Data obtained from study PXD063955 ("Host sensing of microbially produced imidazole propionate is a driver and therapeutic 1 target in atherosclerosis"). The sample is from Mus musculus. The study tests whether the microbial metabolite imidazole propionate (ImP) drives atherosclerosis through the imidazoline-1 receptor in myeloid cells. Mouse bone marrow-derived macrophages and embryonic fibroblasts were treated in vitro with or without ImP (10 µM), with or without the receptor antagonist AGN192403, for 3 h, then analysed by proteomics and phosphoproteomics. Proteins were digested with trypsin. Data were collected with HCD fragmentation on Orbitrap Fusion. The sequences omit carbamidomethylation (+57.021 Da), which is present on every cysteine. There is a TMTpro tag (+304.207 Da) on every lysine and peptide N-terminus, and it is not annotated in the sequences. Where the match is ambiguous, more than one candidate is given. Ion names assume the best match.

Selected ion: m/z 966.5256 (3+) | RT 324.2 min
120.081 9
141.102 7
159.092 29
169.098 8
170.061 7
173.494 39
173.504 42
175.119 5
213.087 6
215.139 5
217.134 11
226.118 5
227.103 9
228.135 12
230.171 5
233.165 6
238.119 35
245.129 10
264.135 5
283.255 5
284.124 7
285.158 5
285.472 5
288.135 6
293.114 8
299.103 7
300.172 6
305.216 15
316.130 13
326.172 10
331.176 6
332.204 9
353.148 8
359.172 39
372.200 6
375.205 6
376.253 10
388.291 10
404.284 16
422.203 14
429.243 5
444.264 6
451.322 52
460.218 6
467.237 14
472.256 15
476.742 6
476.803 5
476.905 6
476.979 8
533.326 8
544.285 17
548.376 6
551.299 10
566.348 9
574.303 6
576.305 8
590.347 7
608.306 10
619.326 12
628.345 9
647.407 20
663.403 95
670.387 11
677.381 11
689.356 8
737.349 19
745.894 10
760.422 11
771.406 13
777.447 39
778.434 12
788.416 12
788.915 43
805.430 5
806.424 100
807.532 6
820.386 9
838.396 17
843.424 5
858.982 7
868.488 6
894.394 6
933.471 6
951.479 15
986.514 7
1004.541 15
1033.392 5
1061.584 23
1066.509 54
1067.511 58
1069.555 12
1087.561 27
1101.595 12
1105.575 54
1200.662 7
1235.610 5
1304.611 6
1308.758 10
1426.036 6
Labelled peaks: 451.322 = y1+; 566.348 = y2+; 663.403 = y3+; 332.204 = y3++; 777.447 = y4+; 404.284 = b1+; 533.326 = b2+; 590.347 = b3+; 677.381 = b4+; 806.424 = b5+; 1105.575 = b8+; 760.422 = y4-NH3+; 788.416 = b5-H2O+; 986.514 = b7-H2O+; 1087.561 = b8-H2O+; 778.434 = a5+; 285.158 = int. IGN; 359.172 = int. PFN; 375.205 = int. FNL; 460.218 = int. TPFN; 472.256 = int. PFNL; 619.326 = int. PFNLF; 120.081 = imm. F; 305.216 = intact tag
Possible peptides:
1) VEGSEPTTPFNLFIGNLNPN(+0.98)K: 99%
PTMs: deamidation on N20 | Chemical formula: C119[13C]14H207N27[15N]4O40 | Calculated mass: 2896.5468 Da | Bond coverage: 10 of 20 | Protein: Nucleolin (Ncl, P09405) | Organism: Mus musculus